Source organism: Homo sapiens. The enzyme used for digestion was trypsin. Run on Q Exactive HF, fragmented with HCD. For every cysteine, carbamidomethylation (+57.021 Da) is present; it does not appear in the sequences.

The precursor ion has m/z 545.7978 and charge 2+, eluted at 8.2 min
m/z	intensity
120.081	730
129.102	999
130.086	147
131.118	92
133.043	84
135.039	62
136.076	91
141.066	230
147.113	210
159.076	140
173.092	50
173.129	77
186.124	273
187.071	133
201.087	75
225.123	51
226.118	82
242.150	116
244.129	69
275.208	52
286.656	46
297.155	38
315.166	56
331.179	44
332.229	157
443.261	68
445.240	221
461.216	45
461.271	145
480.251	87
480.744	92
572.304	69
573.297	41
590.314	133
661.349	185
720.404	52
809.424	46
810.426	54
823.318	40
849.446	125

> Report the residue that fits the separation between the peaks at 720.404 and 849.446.
The match is glutamate (E): gap 129.042, residue mass 129.043.

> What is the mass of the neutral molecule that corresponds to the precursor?
From (m/z − 1.00728) × 2 we get 1089.581 Da.

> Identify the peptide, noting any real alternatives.
IQEFKPSNK
Confidence: secure, 99%
Competing matches: none found

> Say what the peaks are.
120.081 [immonium F]; 129.102 [y1-H2O]; 130.086 [y1-NH3]; 147.113 [y1]; 225.123 [b2-NH3]; 242.150 [b2]; 244.129 [y2-NH3]; 315.166 [b5-NH3(2+)]; 445.240 [y4]; 480.251 [y8-H2O(2+)]; 480.744 [y8-NH3(2+)]; 720.404 [y6]; 849.446 [y7]